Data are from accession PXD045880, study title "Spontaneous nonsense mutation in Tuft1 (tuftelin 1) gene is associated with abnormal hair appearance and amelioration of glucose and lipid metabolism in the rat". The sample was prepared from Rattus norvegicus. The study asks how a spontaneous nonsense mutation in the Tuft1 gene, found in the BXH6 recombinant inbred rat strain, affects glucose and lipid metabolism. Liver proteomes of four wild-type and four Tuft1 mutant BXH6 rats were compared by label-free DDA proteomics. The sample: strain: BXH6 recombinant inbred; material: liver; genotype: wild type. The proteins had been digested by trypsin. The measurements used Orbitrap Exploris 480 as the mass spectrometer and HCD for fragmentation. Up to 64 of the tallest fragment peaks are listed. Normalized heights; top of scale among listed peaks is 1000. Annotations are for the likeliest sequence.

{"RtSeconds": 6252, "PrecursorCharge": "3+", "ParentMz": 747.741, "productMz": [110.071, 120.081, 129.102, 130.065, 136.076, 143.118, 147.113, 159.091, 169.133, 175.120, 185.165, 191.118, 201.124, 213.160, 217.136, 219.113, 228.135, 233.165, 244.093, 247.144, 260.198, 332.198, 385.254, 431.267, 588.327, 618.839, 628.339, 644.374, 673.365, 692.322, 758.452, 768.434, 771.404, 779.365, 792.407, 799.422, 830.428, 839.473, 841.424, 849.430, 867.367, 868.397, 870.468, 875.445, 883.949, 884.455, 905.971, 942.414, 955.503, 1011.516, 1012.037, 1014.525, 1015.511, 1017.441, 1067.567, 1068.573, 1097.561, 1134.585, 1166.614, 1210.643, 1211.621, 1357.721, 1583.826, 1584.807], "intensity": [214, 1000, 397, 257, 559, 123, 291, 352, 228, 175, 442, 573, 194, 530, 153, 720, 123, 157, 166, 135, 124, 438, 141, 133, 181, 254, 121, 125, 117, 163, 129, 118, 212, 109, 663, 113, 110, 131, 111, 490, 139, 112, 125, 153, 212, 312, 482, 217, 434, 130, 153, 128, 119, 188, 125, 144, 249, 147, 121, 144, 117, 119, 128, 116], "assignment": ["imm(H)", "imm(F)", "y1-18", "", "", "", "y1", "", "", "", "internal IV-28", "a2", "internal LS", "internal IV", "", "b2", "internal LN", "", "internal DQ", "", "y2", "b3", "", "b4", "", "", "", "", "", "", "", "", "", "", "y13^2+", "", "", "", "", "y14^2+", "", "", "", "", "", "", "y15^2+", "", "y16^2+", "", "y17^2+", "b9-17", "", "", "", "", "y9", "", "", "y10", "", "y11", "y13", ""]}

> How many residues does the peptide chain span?
19 residues long.

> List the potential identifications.
AFIVLNPEFLSHDQEQLIK
Certainty: 0.99

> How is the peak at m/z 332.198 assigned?
The identity of the m/z 332.198 peak is b3: the first 3 residues (AFI), charge 1+.

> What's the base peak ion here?
m/z 120.081 is due to imm(F), that is, the immonium ion of phenylalanine.